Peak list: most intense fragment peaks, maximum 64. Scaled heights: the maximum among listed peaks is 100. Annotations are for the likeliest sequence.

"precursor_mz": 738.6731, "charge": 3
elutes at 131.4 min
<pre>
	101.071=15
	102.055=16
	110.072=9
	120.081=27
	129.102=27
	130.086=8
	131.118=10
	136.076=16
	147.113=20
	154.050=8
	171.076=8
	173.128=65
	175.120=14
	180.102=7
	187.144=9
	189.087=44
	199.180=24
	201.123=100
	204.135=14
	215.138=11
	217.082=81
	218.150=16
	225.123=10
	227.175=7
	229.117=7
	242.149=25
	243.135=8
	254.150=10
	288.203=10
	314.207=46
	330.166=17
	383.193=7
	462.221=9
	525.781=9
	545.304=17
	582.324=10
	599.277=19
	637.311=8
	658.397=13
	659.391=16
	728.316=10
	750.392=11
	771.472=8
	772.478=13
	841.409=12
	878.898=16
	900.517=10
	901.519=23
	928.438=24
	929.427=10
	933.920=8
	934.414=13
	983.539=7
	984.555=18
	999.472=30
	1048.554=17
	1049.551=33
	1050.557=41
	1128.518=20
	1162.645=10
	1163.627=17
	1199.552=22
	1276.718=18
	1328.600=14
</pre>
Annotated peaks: y1 +K (147.113), y2 +G (204.135), y4 +EE (462.221), y5 +H (599.277), y6 +E (728.316), y7 +L (841.409), y8 +S (928.438), y9 +A (999.472), y10 +E (1128.518), y11 +A (1199.552), y12 +E (1328.600), y16++ (878.898), b2 +SE (217.082), b3 +L (330.166), y1-H2O (129.102), y1-NH3 (130.086), y17-H2O++ (933.920), y17-NH3++ (934.414), a2 (189.087), Imm-Q (101.071), Imm-E (102.055), Imm-H (110.072)
Candidates, best first:
  SELQAS[+27.9949]LEEAEASLEHEEGK 0.85
PTMs: formylation on S6 | Formula: C91H144N24O40 | Calculated mass: 2212.9972 Da | Intensity explained: 37% | Cleavages seen: 14 of 19 | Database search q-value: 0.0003 | Organism: Mus musculus | Measured neutral mass: 2212.997 Da

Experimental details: Organism of origin: Mus musculus. The protease here was trypsin.